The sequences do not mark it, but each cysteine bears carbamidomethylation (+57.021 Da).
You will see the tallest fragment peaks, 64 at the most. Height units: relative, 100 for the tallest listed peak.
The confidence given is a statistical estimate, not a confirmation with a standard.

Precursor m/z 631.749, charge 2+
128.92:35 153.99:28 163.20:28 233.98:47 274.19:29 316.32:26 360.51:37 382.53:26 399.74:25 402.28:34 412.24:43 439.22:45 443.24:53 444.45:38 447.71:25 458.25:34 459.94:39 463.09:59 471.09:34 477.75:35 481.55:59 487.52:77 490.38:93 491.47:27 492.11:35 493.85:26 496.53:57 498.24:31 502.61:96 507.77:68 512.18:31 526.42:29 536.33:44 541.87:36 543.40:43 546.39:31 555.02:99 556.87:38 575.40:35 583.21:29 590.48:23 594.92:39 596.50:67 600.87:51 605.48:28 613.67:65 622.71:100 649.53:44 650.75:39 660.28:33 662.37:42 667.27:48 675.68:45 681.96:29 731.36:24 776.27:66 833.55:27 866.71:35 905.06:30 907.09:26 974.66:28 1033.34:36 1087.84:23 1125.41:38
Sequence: NDGAENSCTER(+10.01) - 98%
Modifications: a heavy SILAC label on R11 | Matched intensity: 11% | Bonds covered: 4 of 10 | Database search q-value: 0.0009 | Protein match: General transcription factor 3C polypeptide 5 (GTF3C5, Q9Y5Q8) | Position in protein: 425-435 | Organism: Homo sapiens | Order not fixed by the main ion series: N1-D2, G3-E5, C8-R11
Annotated peaks: {"622.71": "parent-H2O++", "776.27": "y6", "662.37": "y5", "1033.34": "y9", "575.40": "y4", "583.21": "b6-H2O"}

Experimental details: Source species: Homo sapiens. Sample conditions: strain: HEK293 Flp-In T-REx; material: whole cell lysate; medium: SILAC DMEM high glucose with 10% dialyzed FBS; time: 72 h after siRNA transfection; silac mix: TRABD siRNA versus non-targeting siRNA. Digestion protease: trypsin. These are HCD spectra acquired on Orbitrap Ascend. The fragment scans are low resolution (about ±0.5 m/z).